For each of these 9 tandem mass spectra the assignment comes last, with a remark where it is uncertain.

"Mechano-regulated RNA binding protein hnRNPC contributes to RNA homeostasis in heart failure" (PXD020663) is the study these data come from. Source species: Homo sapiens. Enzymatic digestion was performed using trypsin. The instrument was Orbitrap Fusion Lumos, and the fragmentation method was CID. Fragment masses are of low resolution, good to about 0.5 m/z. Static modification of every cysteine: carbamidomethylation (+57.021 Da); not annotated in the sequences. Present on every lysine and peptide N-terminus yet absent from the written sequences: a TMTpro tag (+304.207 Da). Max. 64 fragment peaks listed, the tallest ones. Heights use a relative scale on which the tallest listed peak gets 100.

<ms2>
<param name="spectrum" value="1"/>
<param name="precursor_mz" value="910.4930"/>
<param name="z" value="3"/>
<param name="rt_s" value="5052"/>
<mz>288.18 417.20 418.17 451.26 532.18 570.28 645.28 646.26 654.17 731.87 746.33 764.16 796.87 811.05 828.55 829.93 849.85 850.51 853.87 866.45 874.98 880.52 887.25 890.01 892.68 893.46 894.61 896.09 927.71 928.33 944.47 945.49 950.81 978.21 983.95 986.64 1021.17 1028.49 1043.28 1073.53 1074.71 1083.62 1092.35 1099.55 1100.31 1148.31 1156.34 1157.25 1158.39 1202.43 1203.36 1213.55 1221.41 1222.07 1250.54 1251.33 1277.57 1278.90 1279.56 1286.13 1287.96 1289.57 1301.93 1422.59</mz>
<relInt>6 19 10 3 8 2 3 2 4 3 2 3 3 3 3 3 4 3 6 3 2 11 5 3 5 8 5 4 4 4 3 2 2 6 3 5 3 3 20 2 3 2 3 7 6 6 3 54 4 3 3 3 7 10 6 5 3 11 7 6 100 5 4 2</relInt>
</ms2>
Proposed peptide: LEQAEKGYEEWLLN(+0.98)EIR, 0.99
Calculated mass: 2728.4569 Da | Bonds covered: 10 of 16 | Measured neutral mass: 2728.457 Da
Peaks accounted for: 288.18 y2; 417.20 y3; 532.18 y4; 645.28 y5; 944.47 y7; 1073.53 y8; 1202.43 y9; 1422.59 y11; 746.33 b4; 893.46 b10^2+; 986.64 b11^2+; 1043.28 b12^2+; 1099.55 b13^2+; 1157.25 b14^2+; 1222.07 b15^2+; 1203.36 y9 isotope

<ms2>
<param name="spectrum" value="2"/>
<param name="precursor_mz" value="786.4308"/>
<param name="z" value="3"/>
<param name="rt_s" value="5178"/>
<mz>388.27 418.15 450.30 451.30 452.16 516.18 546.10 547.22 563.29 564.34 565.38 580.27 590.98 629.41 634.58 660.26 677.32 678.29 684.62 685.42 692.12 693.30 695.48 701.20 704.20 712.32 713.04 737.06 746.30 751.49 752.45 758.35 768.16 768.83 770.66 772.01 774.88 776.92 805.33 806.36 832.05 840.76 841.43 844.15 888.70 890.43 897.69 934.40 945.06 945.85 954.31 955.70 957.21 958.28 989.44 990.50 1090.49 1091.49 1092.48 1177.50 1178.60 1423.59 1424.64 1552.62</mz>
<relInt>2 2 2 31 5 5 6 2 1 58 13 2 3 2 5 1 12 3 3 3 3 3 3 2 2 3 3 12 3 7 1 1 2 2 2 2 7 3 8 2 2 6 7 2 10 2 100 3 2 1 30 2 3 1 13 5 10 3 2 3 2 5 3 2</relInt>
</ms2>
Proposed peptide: LELDDVTSN(+0.98)MEQIIK, 0.90
Calculated mass: 2356.2693 Da | Bonds covered: 10 of 14 | Measured neutral mass: 2356.271 Da
Peaks accounted for: 451.30 y1; 564.34 y2; 677.32 y3; 805.33 y4; 934.40 y5; 590.98 y7^2+; 418.15 b1; 890.43 b5; 989.44 b6; 1090.49 b7; 1177.50 b8; 1423.59 b10; 712.32 b10^2+; 1552.62 b11; 776.92 b11^2+; 897.69 b13^2+; 954.31 b14^2+; 888.70 b13-18^2+ or b13-17^2+; 452.16 y1 isotope; 565.38 y2 isotope; 678.29 y3 isotope; 806.36 y4 isotope; 990.50 b6 isotope; 1091.49 b7 isotope; 1178.60 b8 isotope; 1424.64 b10 isotope

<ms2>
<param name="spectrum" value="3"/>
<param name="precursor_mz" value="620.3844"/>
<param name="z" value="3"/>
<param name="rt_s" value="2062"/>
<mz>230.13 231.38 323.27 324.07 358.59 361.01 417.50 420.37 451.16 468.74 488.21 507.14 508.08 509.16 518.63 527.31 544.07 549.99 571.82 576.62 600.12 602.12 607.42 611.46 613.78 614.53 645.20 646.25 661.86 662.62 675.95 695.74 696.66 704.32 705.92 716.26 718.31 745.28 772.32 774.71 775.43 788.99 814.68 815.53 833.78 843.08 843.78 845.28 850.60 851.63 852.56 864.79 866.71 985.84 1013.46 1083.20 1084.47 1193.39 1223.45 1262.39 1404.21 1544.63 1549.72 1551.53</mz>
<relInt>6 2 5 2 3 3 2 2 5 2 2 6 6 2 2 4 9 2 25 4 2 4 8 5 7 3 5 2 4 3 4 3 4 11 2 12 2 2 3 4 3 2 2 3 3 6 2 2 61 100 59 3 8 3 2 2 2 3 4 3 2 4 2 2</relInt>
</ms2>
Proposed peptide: YKIEAHGK as its M+1 isotope, 0.99
Calculated mass: 1857.1294 Da | Bonds covered: 5 of 7 | Source protein: Titin (TTN, Q8WZ42) | Measured neutral mass: 1858.131 Da (M+1 peak)
Peaks accounted for: 451.16 y1; 645.20 y3; 323.27 y3^2+; 716.26 y4; 358.59 y4^2+; 845.28 y5; 1013.46 b3; 507.14 b3^2+; 571.82 b4^2+; 607.42 b5^2+; 675.95 b6^2+; 704.32 b7^2+; 646.25 y3 isotope

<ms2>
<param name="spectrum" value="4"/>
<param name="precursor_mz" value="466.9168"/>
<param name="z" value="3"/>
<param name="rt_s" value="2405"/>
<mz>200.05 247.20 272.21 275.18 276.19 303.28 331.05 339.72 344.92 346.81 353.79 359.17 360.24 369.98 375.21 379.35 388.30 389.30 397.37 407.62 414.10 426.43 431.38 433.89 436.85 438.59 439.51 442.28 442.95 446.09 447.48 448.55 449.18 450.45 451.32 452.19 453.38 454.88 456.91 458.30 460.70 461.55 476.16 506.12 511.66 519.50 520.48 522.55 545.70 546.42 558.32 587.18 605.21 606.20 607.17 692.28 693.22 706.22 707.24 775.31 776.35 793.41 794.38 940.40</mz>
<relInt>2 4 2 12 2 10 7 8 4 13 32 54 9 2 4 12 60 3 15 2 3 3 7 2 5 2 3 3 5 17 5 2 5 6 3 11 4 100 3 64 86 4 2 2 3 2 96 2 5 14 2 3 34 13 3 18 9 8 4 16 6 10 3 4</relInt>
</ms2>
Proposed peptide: GNETSFVPSR as its M+1 isotope, 0.98
Calculated mass: 1396.7271 Da | Bonds covered: 4 of 9 | Source protein: Myosin-11 (MYH11, P35749) | Measured neutral mass: 1397.729 Da (M+1 peak)
Peaks accounted for: 359.17 y3; 458.30 y4; 303.28 y5^2+; 692.28 y6; 346.81 y6^2+; 706.22 b4; 353.79 b4^2+; 940.40 b6; 520.48 b7^2+; 388.30 b5-18^2+ or y7-18^2+; 397.37 y7^2+ or b5^2+; 605.21 y5 or b3; 775.31 b5-18 or y7-18; 793.41 y7 or b5; 460.70 precursor-18^3+; 360.24 y3 isotope; 693.22 y6 isotope; 707.24 b4 isotope

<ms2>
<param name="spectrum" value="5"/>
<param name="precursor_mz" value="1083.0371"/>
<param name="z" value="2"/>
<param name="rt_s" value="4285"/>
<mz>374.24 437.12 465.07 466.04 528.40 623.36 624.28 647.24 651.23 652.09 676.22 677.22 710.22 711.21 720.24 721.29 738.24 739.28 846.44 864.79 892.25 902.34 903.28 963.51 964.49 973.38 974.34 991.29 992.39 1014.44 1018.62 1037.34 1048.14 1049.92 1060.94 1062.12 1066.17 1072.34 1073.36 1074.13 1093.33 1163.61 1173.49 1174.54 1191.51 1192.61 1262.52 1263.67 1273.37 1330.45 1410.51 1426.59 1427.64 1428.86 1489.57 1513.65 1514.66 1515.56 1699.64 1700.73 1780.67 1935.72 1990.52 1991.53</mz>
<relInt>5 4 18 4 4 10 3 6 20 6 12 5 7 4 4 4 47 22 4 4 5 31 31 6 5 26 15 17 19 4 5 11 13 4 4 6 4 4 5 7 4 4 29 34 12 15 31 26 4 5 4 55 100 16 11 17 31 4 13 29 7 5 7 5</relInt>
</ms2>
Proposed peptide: CWSPGVTVAPEMCPIR as its M+1 isotope, 0.99
Calculated mass: 2163.0600 Da | Bonds covered: 9 of 15 | Source protein: Fibrillin-1 (FBN1, P35555) | Measured neutral mass: 2164.060 Da (M+1 peak)
Peaks accounted for: 676.22 y5; 902.34 y7; 1072.34 y9; 1173.49 y10; 1426.59 y13; 1513.65 y14; 1699.64 y15; 465.07 b1; 651.23 b2; 738.24 b3; 892.25 b5; 991.29 b6; 1191.51 b8; 1262.52 b9; 720.24 b3-18; 437.12 a1; 623.36 a2; 710.22 a3; 963.51 a6; 1163.61 a8; 973.38 y8 or b6-18; 1073.36 precursor-18^2+; 466.04 b1 isotope; 652.09 b2 isotope; 677.22 y5 isotope; 739.28 b3 isotope; 1263.67 b9 isotope

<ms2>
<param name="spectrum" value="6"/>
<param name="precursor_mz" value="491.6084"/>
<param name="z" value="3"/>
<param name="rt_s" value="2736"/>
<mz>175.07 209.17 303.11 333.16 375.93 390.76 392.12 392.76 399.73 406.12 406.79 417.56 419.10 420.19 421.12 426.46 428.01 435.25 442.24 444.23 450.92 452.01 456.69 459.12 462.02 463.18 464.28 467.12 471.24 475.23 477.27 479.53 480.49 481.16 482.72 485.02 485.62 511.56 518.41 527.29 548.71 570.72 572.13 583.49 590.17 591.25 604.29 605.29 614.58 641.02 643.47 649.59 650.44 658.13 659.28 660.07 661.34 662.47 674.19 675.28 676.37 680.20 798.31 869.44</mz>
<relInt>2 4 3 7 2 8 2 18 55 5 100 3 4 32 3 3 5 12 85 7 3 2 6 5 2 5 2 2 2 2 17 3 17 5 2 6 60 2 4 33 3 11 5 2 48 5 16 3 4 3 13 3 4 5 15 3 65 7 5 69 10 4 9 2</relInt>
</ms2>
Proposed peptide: N(+0.98)ALAHALQSSR, 0.99
Calculated mass: 1471.8068 Da | Bonds covered: 7 of 10 | Measured neutral mass: 1471.803 Da
Peaks accounted for: 175.07 y1; 477.27 y4; 590.17 y5; 661.34 y6; 798.31 y7; 399.73 y7^2+; 869.44 y8; 435.25 y8^2+; 527.29 y10^2+; 420.19 b1; 604.29 b3; 675.28 b4; 406.79 b5^2+; 442.24 b6^2+; 390.76 y7-18^2+; 463.18 a2; 485.62 precursor-18^3+; 421.12 b1 isotope; 591.25 y5 isotope; 605.29 b3 isotope; 662.47 y6 isotope; 676.37 b4 isotope

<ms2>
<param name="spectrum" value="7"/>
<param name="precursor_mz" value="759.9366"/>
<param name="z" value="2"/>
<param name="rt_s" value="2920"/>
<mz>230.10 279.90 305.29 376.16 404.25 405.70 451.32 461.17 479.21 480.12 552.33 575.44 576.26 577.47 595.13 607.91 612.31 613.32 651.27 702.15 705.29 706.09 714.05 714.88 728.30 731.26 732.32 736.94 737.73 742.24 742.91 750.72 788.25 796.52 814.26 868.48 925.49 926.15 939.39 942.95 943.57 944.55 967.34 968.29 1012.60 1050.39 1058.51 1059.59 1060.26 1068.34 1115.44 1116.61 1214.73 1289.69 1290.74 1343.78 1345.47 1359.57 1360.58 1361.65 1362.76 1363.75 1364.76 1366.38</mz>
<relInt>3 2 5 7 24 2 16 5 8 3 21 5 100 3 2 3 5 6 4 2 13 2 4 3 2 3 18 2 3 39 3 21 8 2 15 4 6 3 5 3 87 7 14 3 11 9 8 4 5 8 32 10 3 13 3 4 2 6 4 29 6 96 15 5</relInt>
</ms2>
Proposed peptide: VGN(+0.98)EYVTK, 0.99
Calculated mass: 1517.8587 Da | Bonds covered: 7 of 7 | Measured neutral mass: 1517.859 Da
Peaks accounted for: 451.32 y1; 552.33 y2; 651.27 y3; 814.26 y4; 943.57 y5; 1058.51 y6; 1115.44 y7; 404.25 b1; 461.17 b2; 576.26 b3; 705.29 b4; 868.48 b5; 967.34 b6; 1068.34 b7; 796.52 y4-18; 925.49 y5-18; 1050.39 b7-18; 376.16 a1; 750.72 precursor-18^2+; 944.55 y5 isotope; 968.29 b6 isotope; 1059.59 y6 isotope; 1116.61 y7 isotope

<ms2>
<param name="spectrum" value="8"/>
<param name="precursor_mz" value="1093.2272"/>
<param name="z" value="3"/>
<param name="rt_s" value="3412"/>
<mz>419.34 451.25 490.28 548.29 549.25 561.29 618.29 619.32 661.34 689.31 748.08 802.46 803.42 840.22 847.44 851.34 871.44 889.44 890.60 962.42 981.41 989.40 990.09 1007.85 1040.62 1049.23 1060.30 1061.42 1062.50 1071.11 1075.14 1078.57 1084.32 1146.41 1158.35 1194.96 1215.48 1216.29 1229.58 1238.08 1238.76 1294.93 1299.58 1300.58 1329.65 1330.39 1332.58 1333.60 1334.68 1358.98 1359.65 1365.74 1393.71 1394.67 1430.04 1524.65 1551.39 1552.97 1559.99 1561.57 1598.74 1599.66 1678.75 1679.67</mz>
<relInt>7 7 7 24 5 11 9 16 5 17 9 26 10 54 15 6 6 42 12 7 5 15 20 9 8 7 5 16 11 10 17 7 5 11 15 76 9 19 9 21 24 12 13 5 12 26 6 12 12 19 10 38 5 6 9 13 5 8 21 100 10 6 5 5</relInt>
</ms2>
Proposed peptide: NAAGAISPPSEPSDAITCRDDVEAPK as its M+1 isotope, 0.99
Calculated mass: 3275.6589 Da | Bonds covered: 17 of 25 | Source protein: Titin (TTN, Q8WZ42) | Measured neutral mass: 3276.660 Da (M+1 peak)
Peaks accounted for: 451.25 y1; 548.29 y2; 619.32 y3; 847.44 y5; 962.42 y6; 1393.71 y9; 748.08 y10^2+; 1678.75 y12; 840.22 y12^2+; 989.40 y15^2+; 1146.41 y18^2+; 1194.96 y19^2+; 1238.08 y20^2+; 1294.93 y21^2+; 1330.39 y22^2+; 1358.98 y23^2+; 1394.67 y24^2+; 1430.04 y25^2+; 419.34 b1; 490.28 b2; 561.29 b3; 618.29 b4; 689.31 b5; 802.46 b6; 889.44 b7; 1299.58 b11; 1598.74 b14; 1158.35 b20^2+; 1215.48 b21^2+; 1329.65 b23^2+; 871.44 b7-18; 661.34 a5; 549.25 y2 isotope; 803.42 b6 isotope; 890.60 b7 isotope; 1300.58 b11 isotope; 1599.66 b14 isotope; 1679.67 y12 isotope

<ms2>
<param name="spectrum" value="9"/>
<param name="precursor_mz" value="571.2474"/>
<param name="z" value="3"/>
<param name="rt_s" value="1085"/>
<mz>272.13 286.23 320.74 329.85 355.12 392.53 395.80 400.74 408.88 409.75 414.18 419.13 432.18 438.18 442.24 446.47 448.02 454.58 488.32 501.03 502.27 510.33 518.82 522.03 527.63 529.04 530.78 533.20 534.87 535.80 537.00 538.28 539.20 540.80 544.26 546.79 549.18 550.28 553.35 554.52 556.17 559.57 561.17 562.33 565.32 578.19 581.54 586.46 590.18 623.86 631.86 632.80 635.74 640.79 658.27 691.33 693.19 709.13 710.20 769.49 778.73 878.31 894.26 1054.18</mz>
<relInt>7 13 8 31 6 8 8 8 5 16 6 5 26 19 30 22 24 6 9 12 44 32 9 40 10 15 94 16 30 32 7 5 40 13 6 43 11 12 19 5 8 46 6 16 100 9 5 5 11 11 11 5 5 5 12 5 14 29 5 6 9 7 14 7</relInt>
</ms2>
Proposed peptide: HESCGQCTP(+15.99)CR, 0.60
Measured neutral mass: 1710.720 Da
Peaks accounted for: 448.02 y3; 549.18 y4; 709.13 y5; 355.12 y5^2+; 419.13 y6^2+; 894.26 y7; 1054.18 y8; 527.63 y8^2+; 635.74 y10^2+; 442.24 b1; 286.23 b2^2+; 658.27 b3; 329.85 b3^2+; 409.75 b4^2+; 438.18 b5^2+; 502.27 b6^2+; 769.49 b10^2+; 518.82 y8-18^2+; 562.33 y9-18^2+; 553.35 b2-18; 623.86 b8-18^2+; 414.18 a1; 565.32 precursor-18^3+; 554.52 b2-18 isotope; 710.20 y5 isotope